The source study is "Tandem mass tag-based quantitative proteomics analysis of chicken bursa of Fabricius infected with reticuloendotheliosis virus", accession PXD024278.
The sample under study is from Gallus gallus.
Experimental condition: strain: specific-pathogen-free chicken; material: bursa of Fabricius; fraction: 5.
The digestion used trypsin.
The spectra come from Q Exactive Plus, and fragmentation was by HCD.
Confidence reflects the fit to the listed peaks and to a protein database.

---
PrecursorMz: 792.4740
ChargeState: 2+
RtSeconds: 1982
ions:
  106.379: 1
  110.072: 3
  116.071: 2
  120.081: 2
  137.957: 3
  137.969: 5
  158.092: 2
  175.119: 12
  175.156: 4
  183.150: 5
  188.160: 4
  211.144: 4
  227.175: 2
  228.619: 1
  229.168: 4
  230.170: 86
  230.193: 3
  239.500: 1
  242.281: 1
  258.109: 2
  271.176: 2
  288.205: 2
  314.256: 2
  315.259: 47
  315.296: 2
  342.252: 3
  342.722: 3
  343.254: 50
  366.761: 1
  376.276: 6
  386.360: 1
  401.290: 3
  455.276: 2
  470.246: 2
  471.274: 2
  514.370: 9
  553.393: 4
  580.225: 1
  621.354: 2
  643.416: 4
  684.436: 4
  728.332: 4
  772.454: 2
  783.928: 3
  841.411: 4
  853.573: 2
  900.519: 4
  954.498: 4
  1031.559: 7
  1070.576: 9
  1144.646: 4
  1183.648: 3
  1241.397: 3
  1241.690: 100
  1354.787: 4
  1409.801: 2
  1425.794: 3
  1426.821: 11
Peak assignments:
175.12: y(1)
288.21: y(2)
401.29: y(3)
514.37: y(4)
643.42: y(5)
772.45: y(6)
900.52: y(7)
1031.56: y(8)
1144.65: y(9)
1241.69: y(10)
621.35: y(10)++
343.25: b(1)
553.39: b(3)
684.44: b(4)
1070.58: b(7)
1183.65: b(8)
1409.80: b(10)
158.09: y(1)-NH3
271.18: y(2)-NH3
315.26: a(1)
183.15: internal PL-CO
211.14: internal PL
227.18: internal IL
258.11: internal QE
470.25: internal PLMQ
728.33: internal PLMQEE
230.17: whole tag
Best hit: [TMT6plex]-IPLMQEEILLR 0.99
Elemental formula: C69[13C]4H127N16[15N]O19S | Calculated monoisotopic mass: 1582.9319 Da | Mass error: +1.0 ppm | Backbone bonds with an ion: 10 of 10 | Observed mass: 1582.933 Da